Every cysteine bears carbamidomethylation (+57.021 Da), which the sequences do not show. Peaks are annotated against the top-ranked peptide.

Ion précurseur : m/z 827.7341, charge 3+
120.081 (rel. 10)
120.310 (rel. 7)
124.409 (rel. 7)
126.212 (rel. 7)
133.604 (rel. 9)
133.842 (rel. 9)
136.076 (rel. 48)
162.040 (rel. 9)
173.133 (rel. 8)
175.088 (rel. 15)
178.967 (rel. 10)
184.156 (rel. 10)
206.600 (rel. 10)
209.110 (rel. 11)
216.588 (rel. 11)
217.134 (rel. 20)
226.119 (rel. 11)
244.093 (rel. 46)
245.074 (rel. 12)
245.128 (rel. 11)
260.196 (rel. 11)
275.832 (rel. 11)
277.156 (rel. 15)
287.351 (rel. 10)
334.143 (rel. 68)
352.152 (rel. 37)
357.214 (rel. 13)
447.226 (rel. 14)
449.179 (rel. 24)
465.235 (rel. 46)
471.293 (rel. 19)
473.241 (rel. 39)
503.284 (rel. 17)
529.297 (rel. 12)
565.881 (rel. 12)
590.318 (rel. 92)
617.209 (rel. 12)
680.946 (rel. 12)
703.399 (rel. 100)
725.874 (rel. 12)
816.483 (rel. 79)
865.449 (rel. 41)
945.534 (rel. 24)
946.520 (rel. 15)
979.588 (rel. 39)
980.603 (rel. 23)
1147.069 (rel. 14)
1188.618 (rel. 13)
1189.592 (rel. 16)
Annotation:
260.196 y2 +IK
503.284 y4 +EN
590.318 y5 +S
703.399 y6 +I
816.483 y7 +I
945.534 y8 +E
1188.618 y10 +DQ
1147.069 y19^2+
352.152 b3 +STY
465.235 b4 +L
357.214 y3-NH3
334.143 b3-H2O
447.226 b4-H2O
244.093 int DQ
277.156 int YL
136.076 imm Y
Call: STYLLDQEDEVDQEIISENIK
Certainty: 99%
Mass error: -0.1 ppm; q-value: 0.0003; Protein: Mediator of DNA damage checkpoint protein 1 (LOC113503656, A0A7E5WL66); Protein positions: 802-822; Protein's organism: Trichoplusia ni; Precursor neutral mass: 2480.180 Da

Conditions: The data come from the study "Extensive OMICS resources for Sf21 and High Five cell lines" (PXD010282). The study's record names Spodoptera frugiperda and Trichoplusia ni. Conditions of this sample: strain: High Five; material: cells; extract: tryptic peptides, high pH reversed-phase prefractionated; method: MaxQuant Andromeda peak list, HCD FTMS. The proteins were cleaved with trypsin. These are deconvoluted peaks, so an ion of higher charge, the precursor included, can appear at its 1+ m/z.